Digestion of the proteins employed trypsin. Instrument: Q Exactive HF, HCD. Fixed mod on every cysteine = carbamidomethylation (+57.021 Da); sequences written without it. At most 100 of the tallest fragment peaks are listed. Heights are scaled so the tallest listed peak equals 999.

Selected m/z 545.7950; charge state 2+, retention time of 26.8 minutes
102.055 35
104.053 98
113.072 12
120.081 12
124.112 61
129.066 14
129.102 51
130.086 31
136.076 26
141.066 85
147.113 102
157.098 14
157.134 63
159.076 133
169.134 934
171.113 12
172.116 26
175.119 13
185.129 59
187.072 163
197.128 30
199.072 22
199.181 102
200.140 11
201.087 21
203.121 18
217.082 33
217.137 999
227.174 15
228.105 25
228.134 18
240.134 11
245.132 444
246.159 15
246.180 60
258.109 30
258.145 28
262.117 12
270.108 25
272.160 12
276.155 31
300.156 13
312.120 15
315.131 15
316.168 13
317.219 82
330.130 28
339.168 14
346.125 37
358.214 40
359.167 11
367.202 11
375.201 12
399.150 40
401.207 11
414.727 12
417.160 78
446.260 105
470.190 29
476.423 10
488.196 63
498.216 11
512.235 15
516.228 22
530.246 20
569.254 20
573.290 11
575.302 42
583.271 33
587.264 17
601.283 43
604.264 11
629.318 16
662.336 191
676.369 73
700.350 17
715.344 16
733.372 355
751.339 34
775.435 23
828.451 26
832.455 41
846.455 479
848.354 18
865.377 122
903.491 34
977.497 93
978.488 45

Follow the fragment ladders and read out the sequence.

Neutral mass 1089.575 Da (precursor m/z 545.7950, 2+).

In the y series, reading runs from the C-terminus and begins at water plus a proton (19.018):
y1 147.113: +128.095 = K
y2 246.180: +99.067 = V
y3 317.219: +71.039 = A
y4 446.260: +129.041 = E
y5 575.302: +129.042 = E
y6 662.336: +87.034 = S
y7 733.372: +71.036 = A
y8 846.455: +113.083 = L/I
y9 977.497: +131.042 = M
From the final y ion to the full peptide (MH+): 113.09 = L/I

Beginning at a proton (1.007), read the b ions from the N-terminus:
b2 245.132: +244.125 = tentatively F + P, or L/I + M, order unknown
b3 358.214: +113.082 = L/I

The match is the peptide LMLASEEAVK. Its calculated mass is 1089.574 Da. The ladders do not distinguish L from I.

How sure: 0.99
Ion assignments: imm. E = 102.055, imm. M = 104.053, y1-18 = 129.102, y1-17 = 130.086, internal AS-18 = 141.066, y1 = 147.113, internal LA-28 = 157.134, internal AS = 159.076, internal AV = 171.113, internal LA = 185.129, internal SE-18 = 199.072, internal EA = 201.087, internal SE = 217.082, a2 = 217.137, b2 = 245.132, y2 = 246.180, internal LAS = 272.160, internal EAV = 300.156, internal EEA-18 = 312.120, internal MLA = 316.168, y3 = 317.219, internal EEA = 330.130, internal SEE = 346.125, b3 = 358.214, y8-18^2+ = 414.727, internal ASEE = 417.160, y4 = 446.260, y5 = 575.302, y6 = 662.336, y7 = 733.372, y8-18 = 828.451, y8 = 846.455, y9 = 977.497